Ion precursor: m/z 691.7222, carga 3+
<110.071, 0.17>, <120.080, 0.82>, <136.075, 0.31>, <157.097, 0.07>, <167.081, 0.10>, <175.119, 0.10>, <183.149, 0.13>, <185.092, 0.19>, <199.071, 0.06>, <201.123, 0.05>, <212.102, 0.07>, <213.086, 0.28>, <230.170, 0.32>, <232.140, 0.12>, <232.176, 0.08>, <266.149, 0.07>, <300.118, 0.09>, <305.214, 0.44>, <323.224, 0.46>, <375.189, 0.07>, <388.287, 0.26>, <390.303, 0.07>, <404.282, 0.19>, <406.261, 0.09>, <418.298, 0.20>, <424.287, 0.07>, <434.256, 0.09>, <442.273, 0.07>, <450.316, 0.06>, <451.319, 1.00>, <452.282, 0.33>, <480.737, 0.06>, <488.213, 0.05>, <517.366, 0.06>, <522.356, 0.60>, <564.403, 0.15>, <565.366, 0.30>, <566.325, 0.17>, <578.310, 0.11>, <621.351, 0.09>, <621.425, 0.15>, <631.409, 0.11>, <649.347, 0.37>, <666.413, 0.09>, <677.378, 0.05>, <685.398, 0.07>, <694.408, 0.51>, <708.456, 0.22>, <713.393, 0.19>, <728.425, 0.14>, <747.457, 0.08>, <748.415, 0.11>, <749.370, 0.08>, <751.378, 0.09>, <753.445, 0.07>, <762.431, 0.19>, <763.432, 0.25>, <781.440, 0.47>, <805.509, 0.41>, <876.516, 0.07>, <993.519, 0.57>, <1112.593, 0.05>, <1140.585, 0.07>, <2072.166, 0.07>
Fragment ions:
451.319	y1
120.080	imm. F
522.356	y2
993.519	b6
694.408	b3
781.440	b4
305.214	cleaved tag
805.509	y5
452.282	b1
565.366	b2
213.086	int. PD
763.432	b4-H2O
708.456	y4
185.092	int. SP
621.425	y3
167.081	int. SP-H2O
300.118	int. SPD
666.413	a3
424.287	a1
753.445	a4
157.097	int. SP-CO
1140.585	b7
488.213	int. PDFQ
1112.593	a7
Proposed peptides:
- (+304.21)-FLESPDFQPSVAK(+304.21) (almost certain)
Monoisotopic mass: 2072.1439 Da; Protein match: Serine/threonine-protein phosphatase 2A 56 kDa regulatory subunit beta isoform (Ppp2r5b, Q6PD28); Position in protein: 175-187; Taxon: Mus musculus

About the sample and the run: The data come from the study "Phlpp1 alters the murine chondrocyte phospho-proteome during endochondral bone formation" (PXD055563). Organism of origin: Mus musculus. Recorded for this sample: material: chondrocytes; extract: total protein (unenriched); fraction: 09. The digestion used trypsin. Mass spectrometer: Orbitrap Fusion Lumos.